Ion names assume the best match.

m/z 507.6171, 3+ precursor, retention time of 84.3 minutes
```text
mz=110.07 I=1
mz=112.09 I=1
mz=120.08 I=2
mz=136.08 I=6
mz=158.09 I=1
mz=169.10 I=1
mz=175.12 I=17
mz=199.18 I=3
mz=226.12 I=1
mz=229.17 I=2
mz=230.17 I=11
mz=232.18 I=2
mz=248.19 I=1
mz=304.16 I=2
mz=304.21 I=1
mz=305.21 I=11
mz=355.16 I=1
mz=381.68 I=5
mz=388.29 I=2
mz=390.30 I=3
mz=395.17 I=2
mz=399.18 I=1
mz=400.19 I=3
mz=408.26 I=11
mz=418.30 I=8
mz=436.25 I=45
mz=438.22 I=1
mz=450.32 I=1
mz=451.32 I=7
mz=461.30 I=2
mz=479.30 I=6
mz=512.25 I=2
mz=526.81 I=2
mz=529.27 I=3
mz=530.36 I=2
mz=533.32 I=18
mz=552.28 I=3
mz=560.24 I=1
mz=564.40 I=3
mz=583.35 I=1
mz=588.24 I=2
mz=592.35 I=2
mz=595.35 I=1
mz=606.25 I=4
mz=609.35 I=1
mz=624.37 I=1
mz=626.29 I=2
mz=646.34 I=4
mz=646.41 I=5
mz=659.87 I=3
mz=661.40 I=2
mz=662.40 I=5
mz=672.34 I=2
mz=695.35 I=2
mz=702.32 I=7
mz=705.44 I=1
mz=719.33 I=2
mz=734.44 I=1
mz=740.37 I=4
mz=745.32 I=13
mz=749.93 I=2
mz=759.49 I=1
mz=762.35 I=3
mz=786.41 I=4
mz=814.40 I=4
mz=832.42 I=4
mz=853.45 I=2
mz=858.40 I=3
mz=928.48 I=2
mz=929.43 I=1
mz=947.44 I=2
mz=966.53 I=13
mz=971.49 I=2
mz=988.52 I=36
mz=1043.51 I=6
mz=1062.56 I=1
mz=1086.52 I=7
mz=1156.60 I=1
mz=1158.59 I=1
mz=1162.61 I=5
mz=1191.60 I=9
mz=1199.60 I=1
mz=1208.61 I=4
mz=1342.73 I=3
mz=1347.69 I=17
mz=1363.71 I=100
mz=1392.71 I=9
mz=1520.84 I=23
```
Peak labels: none
Best hit: unassigned
Neutral mass: 1519.829 Da

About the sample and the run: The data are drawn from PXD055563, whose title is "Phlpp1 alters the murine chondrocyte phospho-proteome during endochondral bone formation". The material is from Mus musculus. Sample conditions: material: chondrocytes; extract: total protein (unenriched); fraction: 04. The peptides come from proteins digested with trypsin. Data were collected on Orbitrap Fusion Lumos.